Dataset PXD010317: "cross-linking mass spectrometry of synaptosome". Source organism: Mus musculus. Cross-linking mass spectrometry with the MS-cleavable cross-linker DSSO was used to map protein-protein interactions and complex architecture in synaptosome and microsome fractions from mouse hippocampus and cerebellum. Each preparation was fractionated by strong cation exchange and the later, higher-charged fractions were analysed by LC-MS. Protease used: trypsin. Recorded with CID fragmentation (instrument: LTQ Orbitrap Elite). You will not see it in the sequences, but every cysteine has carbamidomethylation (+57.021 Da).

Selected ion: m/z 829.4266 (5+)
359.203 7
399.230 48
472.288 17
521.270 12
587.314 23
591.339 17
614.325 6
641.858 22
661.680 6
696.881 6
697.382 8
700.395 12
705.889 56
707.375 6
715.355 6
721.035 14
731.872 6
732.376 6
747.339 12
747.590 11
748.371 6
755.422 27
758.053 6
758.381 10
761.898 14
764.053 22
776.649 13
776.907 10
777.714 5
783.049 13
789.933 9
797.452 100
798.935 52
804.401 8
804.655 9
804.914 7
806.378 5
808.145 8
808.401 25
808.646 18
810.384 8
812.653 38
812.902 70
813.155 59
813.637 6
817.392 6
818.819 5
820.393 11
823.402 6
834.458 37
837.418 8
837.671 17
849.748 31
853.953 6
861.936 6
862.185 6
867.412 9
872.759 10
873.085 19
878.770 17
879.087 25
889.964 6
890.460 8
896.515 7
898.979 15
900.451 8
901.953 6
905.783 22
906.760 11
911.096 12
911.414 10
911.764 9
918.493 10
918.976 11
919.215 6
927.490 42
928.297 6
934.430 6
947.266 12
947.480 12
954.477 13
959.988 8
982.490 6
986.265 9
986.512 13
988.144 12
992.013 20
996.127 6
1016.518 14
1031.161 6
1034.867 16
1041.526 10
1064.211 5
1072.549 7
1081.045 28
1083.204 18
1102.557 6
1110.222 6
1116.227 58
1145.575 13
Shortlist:
- SDSLRPALNSPVERPSPDLEEGEASVQTERVPLDLSPR [almost certain]
Mods: none
Theoretical neutral mass: 4142.0880 Da
Error: +2.1 ppm
Share of listed intensity explained: 58%
Backbone bonds with an ion: 21 of 37
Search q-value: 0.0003
Organism: Mus musculus
Stretches of unproven order: S1-S10, P11-R14, P15-S16, P17-D18, S36-R38
Ion assignments: 359.203 is y3, 399.230 is y7++, 472.288 is y4, 521.270 is b10++, 587.314 is y5, 591.339 is y10++, 641.858 is y11++, 661.680 is y18+++, 696.881 is y12-H2O++, 697.382 is y12-NH3++, 700.395 is y6, 705.889 is y12++, 721.035 is b20+++, 755.422 is y13++, 761.898 is b14++, 764.053 is b21+++, 783.049 is b22+++, 789.933 is y14-H2O++, 797.452 is y7, 798.935 is y14++, 834.458 is y15++, 849.748 is b24+++, 853.953 is b16++, 878.770 is b25+++, 889.964 is y16-H2O++, 890.460 is y16-NH3++, 896.515 is y8, 898.979 is y16++, 918.493 is y17-H2O++, 918.976 is y17-NH3++, 927.490 is y17++, 954.477 is b27+++, 959.988 is b18++, 988.144 is b28+++, 992.013 is y18++, 1016.518 is b19++, 1031.161 is b29+++, 1034.867 is y28+++, 1041.526 is b10, 1072.549 is b20-NH3++, 1081.045 is b20++, 1083.204 is b30+++, 1116.227 is b31+++, 1145.575 is b21++